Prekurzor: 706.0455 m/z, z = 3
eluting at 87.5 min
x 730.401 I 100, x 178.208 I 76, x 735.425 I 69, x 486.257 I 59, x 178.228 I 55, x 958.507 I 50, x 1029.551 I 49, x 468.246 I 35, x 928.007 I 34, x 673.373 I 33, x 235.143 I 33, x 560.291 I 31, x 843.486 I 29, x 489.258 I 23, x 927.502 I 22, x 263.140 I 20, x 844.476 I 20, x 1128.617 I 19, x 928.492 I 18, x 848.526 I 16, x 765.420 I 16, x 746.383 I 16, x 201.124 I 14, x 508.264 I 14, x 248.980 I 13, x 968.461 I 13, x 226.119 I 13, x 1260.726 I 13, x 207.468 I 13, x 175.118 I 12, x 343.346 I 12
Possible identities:
1) [Acetyl]-SDKLPYK[GG]VADIGLAAWGR (confidence 0.99)
Formula: C96H150N26O28
Mass error: +1.6 ppm
Explained intensity: 52%
Organism: Homo sapiens
Precursor neutral mass: 2115.115 Da
Residues the ladder does not order: S1-L4, P5-Y6, A15-G17
Assigned peaks: 175.12 -> y1, 489.26 -> y4, 560.29 -> y5, 673.37 -> y6, 730.40 -> y7, 843.49 -> y8, 958.51 -> y9, 1029.55 -> y10, 1128.62 -> y11, 486.26 -> b4, 746.38 -> b6, 928.01 -> y16-NH3 2+, 468.25 -> b4-H2O

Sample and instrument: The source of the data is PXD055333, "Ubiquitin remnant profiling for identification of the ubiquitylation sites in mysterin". Organism: Homo sapiens. Recorded for this sample: strain: HEK293T; material: cells; genotype: mysterin wild type overexpression; extract: K-ε-GG ubiquitin remnant peptide enrichment. Enzyme used for proteolysis: trypsin. Fragmentation was carried out by HCD, with Orbitrap Fusion Lumos as the instrument.